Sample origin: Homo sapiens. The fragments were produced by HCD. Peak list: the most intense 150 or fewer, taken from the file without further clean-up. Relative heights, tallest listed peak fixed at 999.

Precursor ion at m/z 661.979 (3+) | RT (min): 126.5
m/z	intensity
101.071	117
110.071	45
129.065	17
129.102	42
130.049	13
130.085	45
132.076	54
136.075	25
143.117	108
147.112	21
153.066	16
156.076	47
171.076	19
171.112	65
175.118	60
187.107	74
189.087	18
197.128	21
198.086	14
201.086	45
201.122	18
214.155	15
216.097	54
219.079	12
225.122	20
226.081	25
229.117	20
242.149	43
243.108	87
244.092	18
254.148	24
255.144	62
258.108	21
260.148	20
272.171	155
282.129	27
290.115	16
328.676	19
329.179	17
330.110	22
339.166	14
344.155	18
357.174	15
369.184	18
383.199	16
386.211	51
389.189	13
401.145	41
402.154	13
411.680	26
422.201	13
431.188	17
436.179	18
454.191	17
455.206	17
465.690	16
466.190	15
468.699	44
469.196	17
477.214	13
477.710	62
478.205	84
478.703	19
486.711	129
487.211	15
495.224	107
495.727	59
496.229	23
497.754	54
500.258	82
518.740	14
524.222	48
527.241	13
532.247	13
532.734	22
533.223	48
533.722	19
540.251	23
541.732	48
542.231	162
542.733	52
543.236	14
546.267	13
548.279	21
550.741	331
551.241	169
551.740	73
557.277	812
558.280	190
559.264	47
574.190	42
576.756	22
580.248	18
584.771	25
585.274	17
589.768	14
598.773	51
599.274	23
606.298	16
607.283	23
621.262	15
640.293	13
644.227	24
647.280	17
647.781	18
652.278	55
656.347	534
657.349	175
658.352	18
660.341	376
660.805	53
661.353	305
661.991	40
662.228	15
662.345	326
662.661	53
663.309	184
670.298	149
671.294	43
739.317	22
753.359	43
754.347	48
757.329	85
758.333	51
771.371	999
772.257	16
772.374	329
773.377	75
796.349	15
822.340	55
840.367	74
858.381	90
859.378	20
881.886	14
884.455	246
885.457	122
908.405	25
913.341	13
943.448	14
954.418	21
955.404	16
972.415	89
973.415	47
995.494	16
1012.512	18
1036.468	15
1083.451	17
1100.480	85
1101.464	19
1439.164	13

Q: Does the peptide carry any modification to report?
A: Yes, the following: oxidation on M3.

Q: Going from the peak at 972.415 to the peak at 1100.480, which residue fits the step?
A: A difference of 128.065 is observed; it matches glutamine (Q), residue mass 128.059.

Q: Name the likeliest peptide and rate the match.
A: AVM[+15.9949]HSQSTNQLDVGNNPR 0.99

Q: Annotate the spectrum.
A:
- 175.118: y1
- 272.171: y2
- 386.211: y3
- 500.258: y4
- 557.277: y5
- 656.347: y6
- 328.676: y6++
- 771.371: y7
- 884.455: y8
- 1012.512: y9
- 171.112: b2
- 455.206: b4
- 542.231: b5
- 670.298: b6
- 757.329: b7
- 858.381: b8
- 972.415: b9
- 486.711: b9++
- 1100.480: b10
- 550.741: b10++
- 607.283: b11++
- 255.144: y2-NH3
- 369.184: y3-NH3
- 540.251: y5-NH3
- 753.359: y7-H2O
- 754.347: y7-NH3
- 995.494: y9-NH3
- 497.754: y9-H2O++
- 254.148: b3-CH4SO
- 524.222: b5-H2O
- 606.298: b6-CH4SO
- 652.278: b6-H2O
- 739.317: b7-H2O
- 840.367: b8-H2O
- 954.418: b9-H2O
- 477.710: b9-H2O++
- 478.205: b9-NH3++
- 1083.451: b10-NH3
- 541.732: b10-H2O++
- 598.773: b11-NH3++
- 143.117: a2
- 171.076: internal ST-H2O
- 189.087: internal ST
- 198.086: internal SQ-H2O
- 201.122: internal LD-CO
- 214.155: internal QL-CO
- 216.097: internal SQ
- 229.117: internal LD
- 242.149: internal QL
- 243.108: internal NQ
- 344.155: internal TNQ
- 357.174: internal QLD
- 431.188: internal QSTN
- 101.071: immonium Q
- 110.071: immonium H
- 329.179: y6++ isotope
- 478.703: b9-NH3++ isotope
- 487.211: b9++ isotope
- 543.236: b5 isotope
- 551.241: b10++ isotope
- 551.740: b10++ 2nd isotope
- 558.280: y5 isotope
- 599.274: b11-NH3++ isotope
- 657.349: y6 isotope
- 658.352: y6 2nd isotope
- 758.333: b7 isotope
- 772.374: y7 isotope
- 773.377: y7 2nd isotope
- 859.378: b8 isotope
- 885.457: y8 isotope
- 973.415: b9 isotope

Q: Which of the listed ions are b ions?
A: b2, b4, b5, b6, b7, b8, b9, b10 and b11.

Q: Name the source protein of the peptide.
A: Activin receptor type-1 (ACVR1, Q04771), residues 358 to 375.

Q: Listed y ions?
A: y1, y2, y3, y4, y5, y6, y7, y8 and y9.